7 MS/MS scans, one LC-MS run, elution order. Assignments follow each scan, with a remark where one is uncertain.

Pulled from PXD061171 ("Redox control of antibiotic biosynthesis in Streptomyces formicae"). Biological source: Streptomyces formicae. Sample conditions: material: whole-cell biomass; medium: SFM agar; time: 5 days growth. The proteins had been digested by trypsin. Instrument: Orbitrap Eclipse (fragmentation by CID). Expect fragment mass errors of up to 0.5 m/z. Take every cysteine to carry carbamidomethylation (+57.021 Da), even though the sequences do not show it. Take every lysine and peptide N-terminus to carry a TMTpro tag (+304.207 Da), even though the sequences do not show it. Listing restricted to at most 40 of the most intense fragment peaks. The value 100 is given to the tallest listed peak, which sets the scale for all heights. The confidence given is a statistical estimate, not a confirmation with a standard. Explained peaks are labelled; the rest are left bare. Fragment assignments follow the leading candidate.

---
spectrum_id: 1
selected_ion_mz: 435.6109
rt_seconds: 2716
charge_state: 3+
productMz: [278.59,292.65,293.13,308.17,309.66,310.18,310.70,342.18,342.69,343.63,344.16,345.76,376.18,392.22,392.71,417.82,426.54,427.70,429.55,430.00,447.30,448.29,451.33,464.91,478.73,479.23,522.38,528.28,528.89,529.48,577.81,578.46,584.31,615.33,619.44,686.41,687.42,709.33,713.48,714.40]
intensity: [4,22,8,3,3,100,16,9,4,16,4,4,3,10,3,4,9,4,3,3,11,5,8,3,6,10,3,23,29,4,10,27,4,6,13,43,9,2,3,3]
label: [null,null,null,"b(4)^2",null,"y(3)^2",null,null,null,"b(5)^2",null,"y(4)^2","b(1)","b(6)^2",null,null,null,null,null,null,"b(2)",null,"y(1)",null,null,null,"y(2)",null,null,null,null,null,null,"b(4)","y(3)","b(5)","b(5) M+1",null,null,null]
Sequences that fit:
- AAPAAPAK	0.70
- AAPAPAAK	0.05
- anything else	0.25
The order of two neighbouring residues is in doubt.

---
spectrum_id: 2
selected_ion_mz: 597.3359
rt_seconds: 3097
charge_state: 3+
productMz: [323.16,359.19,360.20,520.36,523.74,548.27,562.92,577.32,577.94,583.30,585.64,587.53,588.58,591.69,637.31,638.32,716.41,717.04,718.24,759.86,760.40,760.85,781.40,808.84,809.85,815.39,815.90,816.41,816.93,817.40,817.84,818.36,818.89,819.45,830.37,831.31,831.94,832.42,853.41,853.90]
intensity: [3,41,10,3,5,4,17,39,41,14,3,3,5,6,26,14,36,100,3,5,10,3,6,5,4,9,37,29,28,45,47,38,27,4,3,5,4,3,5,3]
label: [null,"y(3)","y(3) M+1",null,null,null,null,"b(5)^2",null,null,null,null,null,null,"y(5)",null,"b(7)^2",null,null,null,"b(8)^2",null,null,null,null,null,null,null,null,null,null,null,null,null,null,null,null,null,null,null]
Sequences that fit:
- TSLKDYDSPR	0.90

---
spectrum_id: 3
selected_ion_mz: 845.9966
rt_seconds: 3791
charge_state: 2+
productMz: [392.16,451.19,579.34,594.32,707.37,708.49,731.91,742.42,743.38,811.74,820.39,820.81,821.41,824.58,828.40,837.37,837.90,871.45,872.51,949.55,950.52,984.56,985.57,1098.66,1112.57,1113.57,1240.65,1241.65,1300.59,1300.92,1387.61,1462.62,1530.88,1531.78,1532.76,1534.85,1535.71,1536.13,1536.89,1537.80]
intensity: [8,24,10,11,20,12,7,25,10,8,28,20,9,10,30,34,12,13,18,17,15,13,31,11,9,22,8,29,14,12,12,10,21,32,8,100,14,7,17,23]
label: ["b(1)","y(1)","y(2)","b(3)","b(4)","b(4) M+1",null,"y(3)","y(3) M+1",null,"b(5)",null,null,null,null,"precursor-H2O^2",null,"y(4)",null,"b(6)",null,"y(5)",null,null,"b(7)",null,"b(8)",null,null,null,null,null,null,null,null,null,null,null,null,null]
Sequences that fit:
- STTIIEYQK	0.99

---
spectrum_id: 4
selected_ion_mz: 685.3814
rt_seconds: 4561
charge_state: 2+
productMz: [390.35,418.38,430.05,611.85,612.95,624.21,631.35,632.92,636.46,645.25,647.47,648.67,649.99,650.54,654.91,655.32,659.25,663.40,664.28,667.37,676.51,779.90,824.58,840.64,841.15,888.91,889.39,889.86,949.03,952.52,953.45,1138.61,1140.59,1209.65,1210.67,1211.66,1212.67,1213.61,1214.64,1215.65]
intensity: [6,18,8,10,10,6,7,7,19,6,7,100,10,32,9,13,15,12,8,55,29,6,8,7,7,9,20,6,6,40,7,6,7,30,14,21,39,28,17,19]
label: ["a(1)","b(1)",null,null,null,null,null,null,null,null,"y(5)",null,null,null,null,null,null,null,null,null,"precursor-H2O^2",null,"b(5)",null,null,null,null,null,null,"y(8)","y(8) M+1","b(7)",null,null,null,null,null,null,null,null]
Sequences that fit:
- IGTFTWQGR	0.90

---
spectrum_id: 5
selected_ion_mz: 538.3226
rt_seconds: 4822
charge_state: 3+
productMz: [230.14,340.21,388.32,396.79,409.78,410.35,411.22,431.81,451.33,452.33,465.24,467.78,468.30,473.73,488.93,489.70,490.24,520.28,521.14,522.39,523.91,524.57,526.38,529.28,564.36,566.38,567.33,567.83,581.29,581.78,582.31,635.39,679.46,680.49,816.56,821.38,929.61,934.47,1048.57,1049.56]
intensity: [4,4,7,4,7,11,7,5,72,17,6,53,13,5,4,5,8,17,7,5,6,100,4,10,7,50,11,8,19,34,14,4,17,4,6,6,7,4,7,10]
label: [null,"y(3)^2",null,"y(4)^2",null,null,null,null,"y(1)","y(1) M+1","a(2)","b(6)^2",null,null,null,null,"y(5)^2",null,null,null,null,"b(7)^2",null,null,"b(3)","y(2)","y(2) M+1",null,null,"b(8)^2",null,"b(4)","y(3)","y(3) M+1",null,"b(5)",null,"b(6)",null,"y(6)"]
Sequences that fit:
- TSAAWLIDK	0.99

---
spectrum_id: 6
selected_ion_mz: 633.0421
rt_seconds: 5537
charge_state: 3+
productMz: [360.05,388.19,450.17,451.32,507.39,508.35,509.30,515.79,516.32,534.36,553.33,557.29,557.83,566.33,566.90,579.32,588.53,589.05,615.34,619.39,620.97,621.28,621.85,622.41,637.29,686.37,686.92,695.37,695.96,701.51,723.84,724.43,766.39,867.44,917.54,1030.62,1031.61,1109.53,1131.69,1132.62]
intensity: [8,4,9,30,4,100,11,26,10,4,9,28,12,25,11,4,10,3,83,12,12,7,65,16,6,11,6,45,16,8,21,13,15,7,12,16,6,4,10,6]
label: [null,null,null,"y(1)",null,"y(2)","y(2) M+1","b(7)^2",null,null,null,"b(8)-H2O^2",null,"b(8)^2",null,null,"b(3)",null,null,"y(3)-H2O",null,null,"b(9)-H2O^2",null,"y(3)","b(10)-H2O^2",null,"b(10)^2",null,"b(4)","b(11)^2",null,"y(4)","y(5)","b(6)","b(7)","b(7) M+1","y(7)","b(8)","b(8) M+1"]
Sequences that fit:
- IGLISELTEEGK	0.99

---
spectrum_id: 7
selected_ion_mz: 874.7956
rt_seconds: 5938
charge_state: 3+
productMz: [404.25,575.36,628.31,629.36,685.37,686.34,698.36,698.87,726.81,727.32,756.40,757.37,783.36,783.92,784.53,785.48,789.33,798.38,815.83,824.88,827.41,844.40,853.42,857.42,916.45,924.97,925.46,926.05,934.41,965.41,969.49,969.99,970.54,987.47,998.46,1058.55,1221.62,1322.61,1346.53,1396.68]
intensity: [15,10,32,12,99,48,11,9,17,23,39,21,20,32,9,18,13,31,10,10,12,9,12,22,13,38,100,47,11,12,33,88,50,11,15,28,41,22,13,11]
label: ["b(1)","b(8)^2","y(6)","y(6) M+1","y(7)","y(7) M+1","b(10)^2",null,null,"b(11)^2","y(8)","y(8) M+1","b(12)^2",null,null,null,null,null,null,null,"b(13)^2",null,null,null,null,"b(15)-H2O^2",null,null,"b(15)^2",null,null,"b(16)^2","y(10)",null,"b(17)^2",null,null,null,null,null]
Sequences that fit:
- VGPEGEFEFVGLSTLAGPDGIAR	0.60
- anything else	0.40